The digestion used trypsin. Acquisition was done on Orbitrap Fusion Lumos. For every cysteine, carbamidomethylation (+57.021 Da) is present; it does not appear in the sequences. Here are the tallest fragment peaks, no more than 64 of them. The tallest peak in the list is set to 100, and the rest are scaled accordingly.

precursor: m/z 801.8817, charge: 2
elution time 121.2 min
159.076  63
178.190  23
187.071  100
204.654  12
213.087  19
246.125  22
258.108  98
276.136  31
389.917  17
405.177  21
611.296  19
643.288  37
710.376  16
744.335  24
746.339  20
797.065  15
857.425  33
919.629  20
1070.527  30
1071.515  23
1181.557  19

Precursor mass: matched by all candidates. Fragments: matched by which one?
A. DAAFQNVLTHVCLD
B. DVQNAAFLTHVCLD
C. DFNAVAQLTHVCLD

A, sequence DAAFQNVLTHVCLD. b and y ions matched: 8 for A, 4 for B and 4 for C.

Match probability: 99%
Interpreted peaks: 643.288 -> y5, 744.335 -> y6, 857.425 -> y7, 1070.527 -> y9, 187.071 -> b2, 258.108 -> b3, 405.177 -> b4, 746.339 -> b7, 1181.557 -> y10-NH3, 159.076 -> a2, 276.136 -> internal FQ